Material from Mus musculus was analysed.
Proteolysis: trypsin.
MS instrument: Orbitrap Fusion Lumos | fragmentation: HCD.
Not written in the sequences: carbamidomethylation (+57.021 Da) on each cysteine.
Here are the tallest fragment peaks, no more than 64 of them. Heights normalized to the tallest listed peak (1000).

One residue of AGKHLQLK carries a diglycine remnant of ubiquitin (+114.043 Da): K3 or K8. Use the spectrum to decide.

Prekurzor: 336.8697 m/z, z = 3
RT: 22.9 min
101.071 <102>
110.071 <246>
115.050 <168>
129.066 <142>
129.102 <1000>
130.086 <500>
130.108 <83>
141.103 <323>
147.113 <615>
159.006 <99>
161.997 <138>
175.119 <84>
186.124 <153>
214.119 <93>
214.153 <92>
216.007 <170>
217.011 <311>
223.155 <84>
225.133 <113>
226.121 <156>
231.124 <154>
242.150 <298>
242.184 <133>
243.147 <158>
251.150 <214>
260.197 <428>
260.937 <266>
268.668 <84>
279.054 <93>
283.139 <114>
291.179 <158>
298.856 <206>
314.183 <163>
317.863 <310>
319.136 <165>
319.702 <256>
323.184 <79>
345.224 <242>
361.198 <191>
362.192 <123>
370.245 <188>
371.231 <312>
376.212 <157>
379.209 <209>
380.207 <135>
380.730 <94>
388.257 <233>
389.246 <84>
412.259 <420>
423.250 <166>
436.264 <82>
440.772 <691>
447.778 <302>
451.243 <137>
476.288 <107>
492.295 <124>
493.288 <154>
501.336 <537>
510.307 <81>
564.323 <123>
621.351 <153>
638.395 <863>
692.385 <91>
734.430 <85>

What is seen for y1 at 147.113, y4 at 501.336 and y5 at 638.395 fits K3 and does not fit K8. The answer is K3, corresponding to AGK(gg)HLQLK.

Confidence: 99%
Peak identities: 101.071 [a2], 110.071 [immonium H], 129.066 [b2], 129.102 [y1-18], 130.086 [y1-17], 147.113 [y1], 242.184 [y2-18], 260.197 [y2], 319.702 [y5^2+], 370.245 [y3-18], 371.231 [y3-17], 379.209 [internal-HLQ], 388.257 [y3], 440.772 [y6^2+], 492.295 [internal-HLQL], 493.288 [internal-K(gg)HL], 501.336 [y4], 621.351 [b5], 638.395 [y5]